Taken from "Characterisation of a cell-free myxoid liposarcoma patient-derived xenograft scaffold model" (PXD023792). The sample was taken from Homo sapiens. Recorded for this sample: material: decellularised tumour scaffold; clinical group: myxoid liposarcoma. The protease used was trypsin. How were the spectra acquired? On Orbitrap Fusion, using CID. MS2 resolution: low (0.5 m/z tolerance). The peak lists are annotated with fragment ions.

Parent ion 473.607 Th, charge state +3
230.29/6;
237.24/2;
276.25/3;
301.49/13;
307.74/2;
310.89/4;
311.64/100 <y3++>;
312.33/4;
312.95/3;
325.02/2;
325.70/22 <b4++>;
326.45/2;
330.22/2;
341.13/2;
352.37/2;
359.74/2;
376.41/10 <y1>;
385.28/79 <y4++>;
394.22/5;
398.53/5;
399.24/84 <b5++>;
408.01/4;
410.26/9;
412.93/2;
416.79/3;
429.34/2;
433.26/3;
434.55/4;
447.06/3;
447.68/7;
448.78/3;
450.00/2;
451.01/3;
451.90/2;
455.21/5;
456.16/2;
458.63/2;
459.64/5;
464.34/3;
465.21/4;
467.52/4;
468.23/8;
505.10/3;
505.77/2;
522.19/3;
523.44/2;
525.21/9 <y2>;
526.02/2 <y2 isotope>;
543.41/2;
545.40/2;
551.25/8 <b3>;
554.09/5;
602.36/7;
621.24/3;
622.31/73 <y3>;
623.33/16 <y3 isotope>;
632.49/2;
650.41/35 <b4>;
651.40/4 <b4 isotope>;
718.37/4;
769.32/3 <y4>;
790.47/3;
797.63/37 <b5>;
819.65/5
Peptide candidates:
1. (tmt)-HIAVFPC(mmts)K(tmt)	firm, 99%
Mods: a TMT 6/10/11-plex tag on the N-terminus, methylthio (MMTS) blocking on C7 and a TMT 6/10/11-plex tag on K8 | Theoretical neutral mass: 1417.7980 Da | Backbone bonds with an ion: 5 of 7 | Protein's organism: Homo sapiens | Neutral mass: 1417.799 Da | Stretches of unproven order: H1-A3